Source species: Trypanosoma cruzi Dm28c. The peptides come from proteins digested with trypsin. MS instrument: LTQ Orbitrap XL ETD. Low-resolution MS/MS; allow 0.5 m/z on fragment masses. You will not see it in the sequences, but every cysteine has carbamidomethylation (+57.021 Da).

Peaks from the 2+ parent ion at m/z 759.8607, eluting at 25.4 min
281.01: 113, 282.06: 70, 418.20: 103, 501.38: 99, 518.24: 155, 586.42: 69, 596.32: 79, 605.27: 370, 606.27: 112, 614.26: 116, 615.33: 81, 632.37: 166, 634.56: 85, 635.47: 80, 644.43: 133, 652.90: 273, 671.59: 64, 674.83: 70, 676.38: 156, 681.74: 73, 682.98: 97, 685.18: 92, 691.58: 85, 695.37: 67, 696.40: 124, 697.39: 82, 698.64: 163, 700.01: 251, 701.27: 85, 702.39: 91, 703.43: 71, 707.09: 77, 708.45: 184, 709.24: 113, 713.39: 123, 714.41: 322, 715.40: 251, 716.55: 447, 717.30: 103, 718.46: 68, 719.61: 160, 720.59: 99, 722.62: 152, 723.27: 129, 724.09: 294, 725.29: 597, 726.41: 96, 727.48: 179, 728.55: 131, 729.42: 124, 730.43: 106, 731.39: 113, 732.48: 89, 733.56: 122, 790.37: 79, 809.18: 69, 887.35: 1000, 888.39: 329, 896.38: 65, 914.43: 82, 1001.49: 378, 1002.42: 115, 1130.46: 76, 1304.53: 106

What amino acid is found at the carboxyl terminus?
R (arginine).

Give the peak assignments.
605.27 y5, 676.38 y6, 790.37 y7, 887.35 y8, 1001.49 y9, 1130.46 y10, 1304.53 y12, 652.90 y12²⁺, 632.37 b6, 914.43 b9, 614.26 b6-H2O, 896.38 b9-H2O, 518.24 y4 or b5, 606.27 y5+i, 888.39 y8+i, 1002.42 y9+i

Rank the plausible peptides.
TISSENPNASTNQR
Confidence: 99%

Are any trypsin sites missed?
It has none.

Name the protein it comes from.
Heat shock protein DNAJ (TCDM_01954, V5BN28), residues 299 to 312.

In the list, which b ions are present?
b6 and b9.